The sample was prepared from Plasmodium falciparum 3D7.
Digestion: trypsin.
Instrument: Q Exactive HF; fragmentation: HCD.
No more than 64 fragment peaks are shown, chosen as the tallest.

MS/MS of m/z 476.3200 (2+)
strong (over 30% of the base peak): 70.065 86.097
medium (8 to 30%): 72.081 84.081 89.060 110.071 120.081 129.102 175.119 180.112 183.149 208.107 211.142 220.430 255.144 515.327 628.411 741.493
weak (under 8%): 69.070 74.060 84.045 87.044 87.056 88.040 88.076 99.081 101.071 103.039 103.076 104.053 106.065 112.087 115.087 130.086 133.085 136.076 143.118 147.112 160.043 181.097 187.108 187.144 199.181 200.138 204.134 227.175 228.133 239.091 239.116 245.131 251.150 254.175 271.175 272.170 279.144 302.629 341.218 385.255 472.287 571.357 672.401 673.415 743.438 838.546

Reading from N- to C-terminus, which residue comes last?
R, that is, arginine.

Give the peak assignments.
y1 (175.119), y4 (515.327), y5 (628.411), y6 (741.493), y7 (838.546), b2 (211.142), y2-NH3 (271.175), a2 (183.149), int. II-CO (199.181), int. IN-CO (200.138), int. II (227.175), int. IN (228.133), int. IIN (341.218), imm. P (70.065), imm. L/I (86.097), imm. N (87.056), imm. R-NH3 (112.087)

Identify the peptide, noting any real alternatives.
* IPIINILR | secure, 99%

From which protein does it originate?
Uncharacterized protein (PF3D7_1450500, Q8IKX1), residues 1128 to 1135.

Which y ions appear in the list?
y1, y4, y5, y6 and y7.